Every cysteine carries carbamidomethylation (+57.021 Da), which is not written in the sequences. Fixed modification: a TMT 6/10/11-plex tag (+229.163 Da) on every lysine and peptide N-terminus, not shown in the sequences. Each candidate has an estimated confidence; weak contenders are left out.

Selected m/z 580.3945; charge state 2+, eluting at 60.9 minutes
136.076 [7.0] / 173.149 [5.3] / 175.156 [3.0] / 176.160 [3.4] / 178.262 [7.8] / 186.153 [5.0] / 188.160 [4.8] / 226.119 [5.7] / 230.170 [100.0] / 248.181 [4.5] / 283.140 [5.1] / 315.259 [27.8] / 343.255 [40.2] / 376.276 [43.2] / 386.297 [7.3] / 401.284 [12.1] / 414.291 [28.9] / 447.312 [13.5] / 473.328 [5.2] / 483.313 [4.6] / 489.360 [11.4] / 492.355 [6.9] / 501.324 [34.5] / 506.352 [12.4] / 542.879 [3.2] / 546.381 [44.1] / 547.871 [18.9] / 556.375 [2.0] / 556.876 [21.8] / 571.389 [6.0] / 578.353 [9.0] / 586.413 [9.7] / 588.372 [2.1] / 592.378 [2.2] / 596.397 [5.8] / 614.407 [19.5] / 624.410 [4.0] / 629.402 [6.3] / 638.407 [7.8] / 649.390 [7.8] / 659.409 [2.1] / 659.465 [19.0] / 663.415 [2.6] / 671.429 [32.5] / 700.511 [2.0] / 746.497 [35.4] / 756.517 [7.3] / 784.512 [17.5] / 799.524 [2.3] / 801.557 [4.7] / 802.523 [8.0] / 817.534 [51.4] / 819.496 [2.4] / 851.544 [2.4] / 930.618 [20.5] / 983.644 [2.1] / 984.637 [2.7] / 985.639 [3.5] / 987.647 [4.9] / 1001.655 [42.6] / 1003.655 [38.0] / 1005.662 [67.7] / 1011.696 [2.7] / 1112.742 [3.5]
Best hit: LASLGLK, 80%; else LASLGIK, 15%
Precursor neutral mass: 1158.774 Da
Peak assignments, assuming the first: 230.170 whole tag; 315.259 a1; 343.255 b1; 376.276 y1; 386.297 a2; 414.291 b2; 473.328 a3; 483.313 b3-H2O; 489.360 y2; 501.324 b3; 546.381 y3; 571.389 precursor-H2O^2; 586.413 a4; 596.397 b4-H2O; 614.407 b4; 659.465 y4; 671.429 b5; 746.497 y5; 756.517 a6; 784.512 b6; 799.524 y6-H2O; 817.534 y6

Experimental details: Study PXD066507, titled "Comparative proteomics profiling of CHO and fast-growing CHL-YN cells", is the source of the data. The material is from Cricetulus griseus. The study compares the proteomes of antibody-producing Chinese hamster lung (CHL-YN) cells, antibody-producing CHO-K1 cells and Chinese hamster lung tissue. The aim is to find which features of the fast-growing CHL-YN host come from the tissue and which are unique to the cell line. Biological triplicates of each group were TMT10plex-labelled, pooled and fractionated into 24 fractions, so each run holds all groups. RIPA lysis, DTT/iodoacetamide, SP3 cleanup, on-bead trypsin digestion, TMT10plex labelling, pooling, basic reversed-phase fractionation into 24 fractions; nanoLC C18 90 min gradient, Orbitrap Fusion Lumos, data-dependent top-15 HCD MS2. Experimental condition: tmt channels: CHO-K1-IgG cells, CHL-YN-IgG cells, lung tissue (triplicates); fraction: 23. Digestion was done with trypsin. MS/MS on Orbitrap Fusion Lumos, fragmentation by HCD.